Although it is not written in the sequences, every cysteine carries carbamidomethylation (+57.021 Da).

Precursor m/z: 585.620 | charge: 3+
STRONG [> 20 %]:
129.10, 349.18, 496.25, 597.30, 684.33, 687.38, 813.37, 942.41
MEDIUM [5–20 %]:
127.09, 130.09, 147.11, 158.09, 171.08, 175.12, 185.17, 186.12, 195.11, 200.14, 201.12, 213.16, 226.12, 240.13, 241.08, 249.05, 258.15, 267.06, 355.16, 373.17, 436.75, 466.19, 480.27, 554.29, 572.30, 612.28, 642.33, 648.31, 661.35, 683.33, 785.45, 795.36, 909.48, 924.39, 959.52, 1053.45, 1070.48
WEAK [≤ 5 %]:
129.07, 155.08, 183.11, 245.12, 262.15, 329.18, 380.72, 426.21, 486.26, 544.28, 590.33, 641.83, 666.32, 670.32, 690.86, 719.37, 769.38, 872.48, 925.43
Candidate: AKEKDIQEESTFSSR
Est. probability: 90%
Chemical formula: C73H119N21O29
Protein: Leucine-rich PPR motif-containing protein, mitochondrial (LRPPRC, P42704)
Residues: 63-77
Protein's organism: Homo sapiens
Neutral mass: 1753.838 Da
Assigned peaks: 175.12 y1, 262.15 y2, 349.18 y3, 496.25 y4, 597.30 y5, 684.33 y6, 813.37 y7, 942.41 y8, 1070.48 y9, 200.14 b2, 329.18 b3, 572.30 b5, 158.09 y1-NH3, 245.12 y2-NH3, 666.32 y6-H2O, 795.36 y7-H2O, 924.39 y8-H2O, 1053.45 y9-NH3, 183.11 b2-NH3, 554.29 b5-H2O, 240.13 internal KE-H2O, 258.15 internal KE, 355.16 internal EKD-H2O, 373.17 internal EKD, 486.26 internal EKDI

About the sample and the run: Sampled organism(s): Homo sapiens. The sample: material: colon mucosa biopsy (sigmoid); clinical group: ulcerative colitis (non-inflamed tissue); method: nanoLC C18, Q Exactive Plus, positive DDA, label-free. The technique used to fragment the peptides was HCD.